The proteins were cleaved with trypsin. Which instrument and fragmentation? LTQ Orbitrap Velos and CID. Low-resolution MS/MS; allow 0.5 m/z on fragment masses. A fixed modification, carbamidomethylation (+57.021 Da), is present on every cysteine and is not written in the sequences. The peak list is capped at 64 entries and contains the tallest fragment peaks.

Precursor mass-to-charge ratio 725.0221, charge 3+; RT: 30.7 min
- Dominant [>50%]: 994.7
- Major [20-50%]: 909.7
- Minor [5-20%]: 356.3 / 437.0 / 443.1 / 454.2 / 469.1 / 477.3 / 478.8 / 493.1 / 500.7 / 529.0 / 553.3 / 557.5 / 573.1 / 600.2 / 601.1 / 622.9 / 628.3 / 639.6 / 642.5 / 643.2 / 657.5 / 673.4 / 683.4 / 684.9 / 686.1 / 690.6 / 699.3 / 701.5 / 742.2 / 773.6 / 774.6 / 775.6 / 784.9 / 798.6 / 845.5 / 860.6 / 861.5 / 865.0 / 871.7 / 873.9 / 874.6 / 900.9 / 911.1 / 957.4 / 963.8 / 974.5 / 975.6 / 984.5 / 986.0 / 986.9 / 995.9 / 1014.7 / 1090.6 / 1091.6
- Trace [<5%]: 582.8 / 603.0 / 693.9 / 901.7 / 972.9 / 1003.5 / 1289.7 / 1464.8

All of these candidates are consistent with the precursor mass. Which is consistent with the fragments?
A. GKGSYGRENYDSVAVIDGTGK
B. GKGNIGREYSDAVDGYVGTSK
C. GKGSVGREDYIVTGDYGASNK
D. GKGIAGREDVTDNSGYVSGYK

D, sequence GKGIAGREDVTDNSGYVSGYK. The b and y ions that match come to 5 for A, 5 for B, 5 for C and 14 for D.

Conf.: confident
Fragment ions:
b4 356.3
b9^2 443.1
y4 454.2
y5 553.3
b12^2 600.2
y6-NH3 699.3
y7 773.6
y15^2 845.5
y8 or b17^2 860.6
y16-H2O^2 865.0
y16^2 873.9
y17^2 909.7
y9 974.5
y19^2 994.7
y12 1289.7